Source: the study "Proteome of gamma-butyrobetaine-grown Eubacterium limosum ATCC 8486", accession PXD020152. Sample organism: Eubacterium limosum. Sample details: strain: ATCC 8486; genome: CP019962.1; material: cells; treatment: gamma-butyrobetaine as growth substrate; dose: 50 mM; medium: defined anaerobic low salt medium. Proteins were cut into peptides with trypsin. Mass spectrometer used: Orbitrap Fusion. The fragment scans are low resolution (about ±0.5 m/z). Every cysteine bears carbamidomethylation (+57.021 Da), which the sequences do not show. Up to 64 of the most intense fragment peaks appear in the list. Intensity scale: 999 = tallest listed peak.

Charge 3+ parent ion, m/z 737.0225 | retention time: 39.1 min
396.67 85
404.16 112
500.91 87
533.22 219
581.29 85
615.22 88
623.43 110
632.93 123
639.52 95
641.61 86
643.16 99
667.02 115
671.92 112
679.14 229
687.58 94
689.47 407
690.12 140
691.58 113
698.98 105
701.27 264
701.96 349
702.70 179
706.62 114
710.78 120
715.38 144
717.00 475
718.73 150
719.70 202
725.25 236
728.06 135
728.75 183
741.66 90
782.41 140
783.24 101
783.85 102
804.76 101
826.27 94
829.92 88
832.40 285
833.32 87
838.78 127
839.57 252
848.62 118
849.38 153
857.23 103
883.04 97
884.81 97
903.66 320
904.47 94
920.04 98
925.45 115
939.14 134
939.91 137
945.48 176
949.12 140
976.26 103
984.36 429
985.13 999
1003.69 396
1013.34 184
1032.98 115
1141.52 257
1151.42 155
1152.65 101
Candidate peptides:
- HLFYNETMDLIDALEAEGK 99%
Modified residues: none; Monoisotopic mass: 2208.0409 Da; Error: +2.2 ppm; Share of listed intensity explained: 24%; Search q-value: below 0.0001; Measured neutral mass: 2208.046 Da; Order taken from the database: H1-D9, D12-A13, G18-K19
Labelled peaks:
689.47,b11^2
1003.69,b17^2
903.66,b15^2
832.40,y8
533.22,y5
945.48,y9
1151.42,b9
782.41,b13^2
939.14,b16^2
838.78,b14^2
632.93,b10^2
404.16,y4
833.32,y8 isotope